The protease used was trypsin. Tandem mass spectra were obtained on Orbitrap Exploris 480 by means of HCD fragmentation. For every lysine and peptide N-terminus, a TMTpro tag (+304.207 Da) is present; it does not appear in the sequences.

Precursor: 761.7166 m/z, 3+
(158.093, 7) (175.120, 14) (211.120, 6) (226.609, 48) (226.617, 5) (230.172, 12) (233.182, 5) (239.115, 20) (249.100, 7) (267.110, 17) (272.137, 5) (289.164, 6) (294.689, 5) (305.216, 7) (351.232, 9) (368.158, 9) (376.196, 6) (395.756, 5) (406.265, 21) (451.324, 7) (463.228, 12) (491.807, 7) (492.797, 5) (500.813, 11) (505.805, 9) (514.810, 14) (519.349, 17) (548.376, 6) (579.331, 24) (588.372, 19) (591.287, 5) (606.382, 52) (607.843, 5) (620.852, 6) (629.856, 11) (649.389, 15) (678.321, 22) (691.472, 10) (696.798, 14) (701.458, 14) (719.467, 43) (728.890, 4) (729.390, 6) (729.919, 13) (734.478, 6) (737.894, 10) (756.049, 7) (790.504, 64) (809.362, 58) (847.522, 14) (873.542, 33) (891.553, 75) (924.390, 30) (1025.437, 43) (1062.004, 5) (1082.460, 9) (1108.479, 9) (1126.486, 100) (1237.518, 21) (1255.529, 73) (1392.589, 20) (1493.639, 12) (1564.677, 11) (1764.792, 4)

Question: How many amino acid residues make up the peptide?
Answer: The peptide has 19 residues.

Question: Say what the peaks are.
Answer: {"158.093": "y1-NH3", "175.120": "y1", "211.120": "int TH-CO", "239.115": "int TH", "249.100": "int HE-H2O", "267.110": "int HE", "272.137": "y3-NH3", "289.164": "y3", "305.216": "cleaved tag", "368.158": "int THE", "376.196": "y4", "406.265": "b1", "463.228": "y5", "505.805": "b7-H2O 2+", "514.810": "b7 2+", "519.349": "b2", "579.331": "b8 2+", "588.372": "b3-H2O", "591.287": "y6", "606.382": "b3", "620.852": "b9-H2O 2+", "629.856": "b9 2+", "678.321": "y7", "691.472": "a4", "696.798": "y13 2+", "701.458": "b4-H2O", "719.467": "b4", "728.890": "b11-H2O 2+", "729.390": "b11-H2O 2+ M+1", "737.894": "b11 2+", "790.504": "b5", "809.362": "y8", "873.542": "b6-H2O", "891.553": "b6", "924.390": "y9", "1025.437": "y10", "1108.479": "y11-H2O", "1126.486": "y11", "1237.518": "y12-H2O", "1255.529": "y12", "1392.589": "y13", "1493.639": "y14", "1564.677": "y15", "1764.792": "y17"}

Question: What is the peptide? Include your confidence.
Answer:
* TISLATHETTDMSQSSGGR (prob. 99%)

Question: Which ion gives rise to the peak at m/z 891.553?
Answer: At m/z 891.553: b6, corresponding to the first 6 residues (TISLAT), charge 1+.

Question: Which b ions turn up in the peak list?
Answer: b1, b2, b3, b4, b5, b6, b7, b8, b9 and b11.

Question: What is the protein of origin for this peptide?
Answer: G-protein coupled receptor 22 (Gpr22, Q8BZL4), residues 259 to 277.

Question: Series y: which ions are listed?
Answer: y1, y3, y4, y5, y6, y7, y8, y9, y10, y11, y12, y13, y14, y15 and y17.